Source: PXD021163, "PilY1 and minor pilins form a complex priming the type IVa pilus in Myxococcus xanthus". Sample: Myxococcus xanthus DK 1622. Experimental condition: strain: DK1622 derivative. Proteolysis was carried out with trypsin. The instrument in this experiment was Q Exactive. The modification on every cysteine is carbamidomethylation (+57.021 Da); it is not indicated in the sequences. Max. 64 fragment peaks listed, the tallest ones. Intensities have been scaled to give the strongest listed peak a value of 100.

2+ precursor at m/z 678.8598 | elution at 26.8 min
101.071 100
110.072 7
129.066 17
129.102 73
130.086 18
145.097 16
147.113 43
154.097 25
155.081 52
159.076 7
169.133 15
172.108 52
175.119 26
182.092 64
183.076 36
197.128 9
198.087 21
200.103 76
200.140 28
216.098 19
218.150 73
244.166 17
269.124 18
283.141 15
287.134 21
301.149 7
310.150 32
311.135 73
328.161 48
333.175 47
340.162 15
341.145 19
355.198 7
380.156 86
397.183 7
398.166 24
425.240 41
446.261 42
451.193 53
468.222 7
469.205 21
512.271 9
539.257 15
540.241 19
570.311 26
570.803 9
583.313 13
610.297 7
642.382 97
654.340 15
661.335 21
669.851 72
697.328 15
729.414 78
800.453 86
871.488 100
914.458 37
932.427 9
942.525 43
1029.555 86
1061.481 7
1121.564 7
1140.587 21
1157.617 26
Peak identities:
a1 101.071
y1-H2O 129.102
y1-NH3 130.086
y1 147.113
int. SA 159.076
int. PV-CO 169.133
a2 172.108
b2-H2O 182.092
b2-NH3 183.076
int. PV 197.128
int. QS-H2O 198.087
b2 200.103
y2-H2O 200.140
int. QS 216.098
y2 218.150
int. AQS-H2O 269.124
int. AQS 287.134
int. SAAA 301.149
b3-H2O 310.150
b3-NH3 311.135
b3 328.161
y3 333.175
int. ASPV 355.198
b4-H2O 397.183
b4-NH3 398.166
int. PVLD 425.240
y4 446.261
b5-H2O 468.222
b5-NH3 469.205
b6-H2O 539.257
b6-NH3 540.241
y12-H2O^2+ 570.311
y12-NH3^2+ 570.803
b7-H2O 610.297
y6 642.382
precursor-H2O^2+ 669.851
b8-H2O 697.328
y7 729.414
y8 800.453
y9 871.488
y10 942.525
y11 1029.555
b12-H2O 1121.564
y12-NH3 1140.587
y12 1157.617
Putative peptide: QAQSAAASPVLDAK
Reliability: confident
PTMs: none
Theoretical neutral mass: 1355.7045 Da
Error: +0.4 ppm
Intensity explained: 79%
Backbone bonds with an ion: 11 of 13
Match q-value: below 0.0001
Protein: ClpA/B family protein (MXAN_4178, Q1D4S0)
Location: 239-252
Protein's organism: Myxococcus xanthus
Order not shown by the fragments: Q1-A2, P9-V10